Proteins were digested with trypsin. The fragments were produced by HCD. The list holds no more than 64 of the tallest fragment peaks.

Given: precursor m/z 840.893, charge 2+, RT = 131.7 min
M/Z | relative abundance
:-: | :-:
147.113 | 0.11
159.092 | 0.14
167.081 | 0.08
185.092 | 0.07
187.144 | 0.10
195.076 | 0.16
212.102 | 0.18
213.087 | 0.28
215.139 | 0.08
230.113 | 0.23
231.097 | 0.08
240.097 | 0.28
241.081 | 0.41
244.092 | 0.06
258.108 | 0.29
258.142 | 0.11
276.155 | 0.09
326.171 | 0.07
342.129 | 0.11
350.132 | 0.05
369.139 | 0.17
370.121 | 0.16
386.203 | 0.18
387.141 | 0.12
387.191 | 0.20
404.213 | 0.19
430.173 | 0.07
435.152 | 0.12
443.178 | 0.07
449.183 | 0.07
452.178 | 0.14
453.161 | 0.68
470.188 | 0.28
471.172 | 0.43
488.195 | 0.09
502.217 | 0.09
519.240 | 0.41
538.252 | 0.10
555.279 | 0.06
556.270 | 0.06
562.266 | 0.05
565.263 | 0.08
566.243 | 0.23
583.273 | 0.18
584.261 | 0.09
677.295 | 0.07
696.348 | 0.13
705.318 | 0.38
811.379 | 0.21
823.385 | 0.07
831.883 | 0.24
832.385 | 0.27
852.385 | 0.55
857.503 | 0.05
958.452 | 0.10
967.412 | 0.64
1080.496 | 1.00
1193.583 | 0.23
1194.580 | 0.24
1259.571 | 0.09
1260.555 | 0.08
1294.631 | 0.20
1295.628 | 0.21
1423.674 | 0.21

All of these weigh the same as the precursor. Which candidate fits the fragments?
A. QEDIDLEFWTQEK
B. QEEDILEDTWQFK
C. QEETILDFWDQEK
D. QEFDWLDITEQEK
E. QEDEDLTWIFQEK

Which one? C, QEETILDFWDQEK.

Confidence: 99%
Explained peaks: y1 (147.113) | W immonium (159.092) | int(TI-CO) (187.144) | int(ET-H2O) (213.087) | int(TI) (215.139) | a2 (230.113) | int(ET) (231.097) | b2-H2O (240.097) | b2-NH3 (241.081) | int(DQ) (244.092) | b2 (258.108) | y2-H2O (258.142) | y2 (276.155) | b3-H2O (369.139) | b3-NH3 (370.121) | y3-H2O (386.203) | y3-NH3 (387.191) | y3 (404.213) | int(WDQ) (430.173) | int(DFW) (449.183) | b4-H2O (470.188) | b4-NH3 (471.172) | b4 (488.195) | y4-NH3 (502.217) | y4 (519.240) | int(LDFW) (562.266) | b5-H2O (583.273) | b5-NH3 (584.261) | b6-H2O (696.348) | y5 (705.318) | b7-H2O (811.379) | prec-H2O++ (831.883) | prec-H2O++ M+1 (832.385) | y6 (852.385) | b8-H2O (958.452) | y7 (967.412) | y8 (1080.496) | y9 (1193.583) | y9 M+1 (1194.580) | y10 (1294.631) | y10 M+1 (1295.628) | y11 (1423.674)